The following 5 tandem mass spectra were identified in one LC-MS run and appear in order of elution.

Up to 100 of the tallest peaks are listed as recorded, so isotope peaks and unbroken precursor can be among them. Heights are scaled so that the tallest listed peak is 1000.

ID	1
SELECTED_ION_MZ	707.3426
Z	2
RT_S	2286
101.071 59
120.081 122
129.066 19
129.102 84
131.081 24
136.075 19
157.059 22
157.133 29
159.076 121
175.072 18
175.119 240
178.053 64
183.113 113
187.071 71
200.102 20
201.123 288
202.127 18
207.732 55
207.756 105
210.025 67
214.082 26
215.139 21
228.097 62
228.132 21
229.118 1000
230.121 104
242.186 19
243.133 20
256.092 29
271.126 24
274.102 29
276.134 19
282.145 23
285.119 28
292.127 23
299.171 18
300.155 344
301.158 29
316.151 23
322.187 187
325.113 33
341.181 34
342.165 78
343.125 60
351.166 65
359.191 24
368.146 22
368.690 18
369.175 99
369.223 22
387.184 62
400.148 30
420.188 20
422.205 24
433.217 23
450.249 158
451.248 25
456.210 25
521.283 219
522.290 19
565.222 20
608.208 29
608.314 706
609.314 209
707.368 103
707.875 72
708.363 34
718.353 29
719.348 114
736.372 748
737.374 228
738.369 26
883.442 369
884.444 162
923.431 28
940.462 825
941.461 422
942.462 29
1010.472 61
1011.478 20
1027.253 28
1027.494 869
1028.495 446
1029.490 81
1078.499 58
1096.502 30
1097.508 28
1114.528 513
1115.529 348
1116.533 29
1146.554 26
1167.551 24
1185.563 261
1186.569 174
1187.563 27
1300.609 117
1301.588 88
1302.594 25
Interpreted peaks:
101.071  Imm-Q
120.081  Imm-F
131.081  int AS-CO
157.059  int SS-H2O
159.076  int AS
175.072  int SS
175.119  y(1)
187.071  int DA
200.102  int AQ
201.123  a(2)
202.127  a(2) iso1
229.118  b(2)
230.121  b(2) iso1
256.092  int DAS-H2O
274.102  int DAS
276.134  int FQ
282.145  b(3)-H2O
292.127  int SGF
300.155  b(3)
301.158  b(3) iso1
322.187  y(2)
359.191  a(4)
368.690  y(6)^2
369.175  b(4)-H2O
387.184  b(4)
420.188  int SGFQ
433.217  y(3)-NH3
450.249  y(3)
451.248  y(3) iso1
456.210  b(5)-H2O
521.283  y(4)
522.290  y(4) iso1
608.314  y(5)
609.314  y(5) iso1
719.348  y(6)-NH3
736.372  y(6)
737.374  y(6) iso1
883.442  y(7)
884.444  y(7) iso1
923.431  y(8)-NH3
940.462  y(8)
941.461  y(8) iso1
942.462  y(8) iso2
1010.472  y(9)-NH3
1011.478  y(9)-NH3 iso1
1027.494  y(9)
1028.495  y(9) iso1
1029.490  y(9) iso2
1114.528  y(10)
1115.529  y(10) iso1
1116.533  y(10) iso2
1167.551  y(11)-H2O
1185.563  y(11)
1186.569  y(11) iso1
1187.563  y(11) iso2
Top candidate: LDASSGFQSAQFR [99%]
Modifications: none; Monoisotopic mass: 1412.6684 Da; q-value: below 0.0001; Species: Amycolatopsis mediterranei

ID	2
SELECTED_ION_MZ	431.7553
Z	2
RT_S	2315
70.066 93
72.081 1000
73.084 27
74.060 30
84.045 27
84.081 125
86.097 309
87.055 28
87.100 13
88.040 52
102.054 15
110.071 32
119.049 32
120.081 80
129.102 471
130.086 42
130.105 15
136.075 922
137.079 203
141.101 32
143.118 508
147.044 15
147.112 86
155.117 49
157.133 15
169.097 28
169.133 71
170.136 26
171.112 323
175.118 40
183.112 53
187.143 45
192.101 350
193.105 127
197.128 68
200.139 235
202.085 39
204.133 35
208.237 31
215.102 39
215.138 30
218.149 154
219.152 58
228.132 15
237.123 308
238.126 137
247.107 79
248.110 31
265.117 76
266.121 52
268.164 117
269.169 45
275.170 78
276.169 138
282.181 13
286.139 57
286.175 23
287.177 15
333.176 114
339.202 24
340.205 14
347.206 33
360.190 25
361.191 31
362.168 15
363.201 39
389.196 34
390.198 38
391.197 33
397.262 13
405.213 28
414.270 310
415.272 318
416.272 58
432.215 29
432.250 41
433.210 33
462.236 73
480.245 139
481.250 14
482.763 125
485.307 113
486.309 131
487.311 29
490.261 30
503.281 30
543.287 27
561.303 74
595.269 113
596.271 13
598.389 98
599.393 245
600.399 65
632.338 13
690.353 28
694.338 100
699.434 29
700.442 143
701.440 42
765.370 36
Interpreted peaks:
70.066  Imm-P
72.081  Imm-V
73.084  Imm-V iso1
74.060  Imm-T
84.081  Imm-K-NH3
86.097  Imm-L/I
87.100  Imm-L/I iso1
129.102  y(1)-H2O
130.086  y(1)-NH3
130.105  y(1)-H2O iso1
136.075  Imm-Y
137.079  Imm-Y iso1
147.112  y(1)
200.139  y(2)-H2O
218.149  y(2)
219.152  y(2) iso1
237.123  a(2)
247.107  b(2)-H2O
248.110  b(2)-H2O iso1
265.117  b(2)
268.164  int APV
269.169  int APV iso1
282.181  int LAP
286.175  int TLA
339.202  int APVA
360.190  b(3)-H2O
414.270  y(4)
485.307  y(5)
598.389  y(6)
699.434  y(7)
Top candidate: YTLAPVAK [99%]
Modifications: none; Monoisotopic mass: 861.4960 Da; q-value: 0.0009; Species: Amycolatopsis mediterranei

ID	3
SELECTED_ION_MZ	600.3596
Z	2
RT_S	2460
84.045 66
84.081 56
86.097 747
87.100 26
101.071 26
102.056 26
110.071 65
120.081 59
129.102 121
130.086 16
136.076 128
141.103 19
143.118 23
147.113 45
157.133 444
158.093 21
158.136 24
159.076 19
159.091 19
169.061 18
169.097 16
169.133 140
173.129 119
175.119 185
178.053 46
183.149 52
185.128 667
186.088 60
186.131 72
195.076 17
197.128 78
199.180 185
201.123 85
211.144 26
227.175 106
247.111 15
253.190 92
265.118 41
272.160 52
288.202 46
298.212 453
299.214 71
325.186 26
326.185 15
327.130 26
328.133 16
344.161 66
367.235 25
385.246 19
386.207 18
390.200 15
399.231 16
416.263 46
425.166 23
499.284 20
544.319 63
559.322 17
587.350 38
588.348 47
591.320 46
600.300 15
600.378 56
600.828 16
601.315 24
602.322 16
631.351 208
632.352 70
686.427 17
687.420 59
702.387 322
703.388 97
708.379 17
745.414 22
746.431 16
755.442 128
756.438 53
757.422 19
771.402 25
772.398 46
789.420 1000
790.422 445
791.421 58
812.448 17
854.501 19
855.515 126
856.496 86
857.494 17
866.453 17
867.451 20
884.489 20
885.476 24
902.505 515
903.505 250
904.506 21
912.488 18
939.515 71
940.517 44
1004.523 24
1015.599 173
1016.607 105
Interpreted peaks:
84.045  Imm-Q-NH3
86.097  Imm-L/I
87.100  Imm-L/I iso1
101.071  Imm-Q
157.133  a(2)
158.093  y(1)-NH3
158.136  a(2) iso1
159.076  int SA
173.129  int LS-CO
175.119  y(1)
185.128  b(2)
186.131  b(2) iso1
199.180  int LL-CO
201.123  int LS
227.175  int LL
272.160  int LSA
288.202  y(2)
298.212  b(3)
299.214  b(3) iso1
385.246  int LLSA
386.207  y(7)-H2O^2
399.231  y(3)-NH3
416.263  y(3)
544.319  y(4)
631.351  y(5)
632.352  y(5) iso1
702.387  y(6)
703.388  y(6) iso1
771.402  y(7)-H2O
772.398  y(7)-NH3
789.420  y(7)
790.422  y(7) iso1
791.421  y(7) iso2
884.489  y(8)-H2O
885.476  y(8)-NH3
902.505  y(8)
903.505  y(8) iso1
904.506  y(8) iso2
Top candidate: ALLLSASQQLR [99%]
Modifications: none; Monoisotopic mass: 1198.7034 Da; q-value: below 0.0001; Species: Amycolatopsis mediterranei

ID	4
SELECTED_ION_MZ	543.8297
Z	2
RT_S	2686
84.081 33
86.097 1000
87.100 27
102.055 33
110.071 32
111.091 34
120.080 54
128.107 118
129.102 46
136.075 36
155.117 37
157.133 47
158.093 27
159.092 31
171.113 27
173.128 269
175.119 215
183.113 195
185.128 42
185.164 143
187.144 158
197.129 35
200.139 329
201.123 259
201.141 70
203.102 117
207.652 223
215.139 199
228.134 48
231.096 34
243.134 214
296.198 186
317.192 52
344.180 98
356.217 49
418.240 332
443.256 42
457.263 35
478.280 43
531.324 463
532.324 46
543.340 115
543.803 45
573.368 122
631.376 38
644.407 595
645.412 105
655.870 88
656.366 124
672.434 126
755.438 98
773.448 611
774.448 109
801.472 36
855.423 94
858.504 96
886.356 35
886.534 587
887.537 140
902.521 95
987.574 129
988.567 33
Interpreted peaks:
86.097  Imm-L/I
87.100  Imm-L/I iso1
102.055  Imm-E
158.093  y(1)-NH3
173.128  a(2)
175.119  y(1)
183.113  b(2)-H2O
187.144  int TL-CO
197.129  int TL-H2O
201.123  b(2)
215.139  int TL
243.134  int LE
296.198  b(3)-H2O
317.192  y(3)
344.180  int TLE
356.217  int LEL
418.240  y(4)
457.263  int TLEL
531.324  y(5)
532.324  y(5) iso1
644.407  y(6)
645.412  y(6) iso1
755.438  y(7)-H2O
773.448  y(7)
774.448  y(7) iso1
886.534  y(8)
887.537  y(8) iso1
987.574  y(9)
Top candidate: VTLELLTAAR [99%]
Modifications: none; Monoisotopic mass: 1085.6445 Da; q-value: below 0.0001; Species: Amycolatopsis mediterranei

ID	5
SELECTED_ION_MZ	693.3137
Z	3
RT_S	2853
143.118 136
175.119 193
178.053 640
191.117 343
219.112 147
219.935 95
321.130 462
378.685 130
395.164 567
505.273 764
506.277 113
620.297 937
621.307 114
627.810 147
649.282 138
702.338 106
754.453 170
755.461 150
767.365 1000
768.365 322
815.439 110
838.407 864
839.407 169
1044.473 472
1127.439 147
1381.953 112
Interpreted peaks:
175.119  y(1)
191.117  a(2)
219.112  b(2)
505.273  y(5)
506.277  y(5) iso1
620.297  y(6)
649.282  b(6)
767.365  y(7)
768.365  y(7) iso1
838.407  y(8)
839.407  y(8) iso1
1127.439  b(10)
Top candidate: AFTEEAYEEGLAFDGSSVR [90%]
Modifications: none; Monoisotopic mass: 2076.9276 Da; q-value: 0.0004; Species: Amycolatopsis mediterranei

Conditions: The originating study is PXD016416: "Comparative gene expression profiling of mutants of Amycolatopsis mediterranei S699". The sample under study is from Amycolatopsis mediterranei S699. Proteome profiling compares wild type Amycolatopsis mediterranei S699 with the mutant DCO#34, which produces 24-desmethylrifamycin B, at 42 h and 96 h of growth to study how rifamycin and its analog are made. A strain that does not produce the analog serves as negative control. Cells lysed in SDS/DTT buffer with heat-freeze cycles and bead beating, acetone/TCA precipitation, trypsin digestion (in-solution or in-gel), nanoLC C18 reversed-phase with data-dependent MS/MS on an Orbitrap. Experimental condition: material: cells. Digestion protease: trypsin. Instrument | Q Exactive.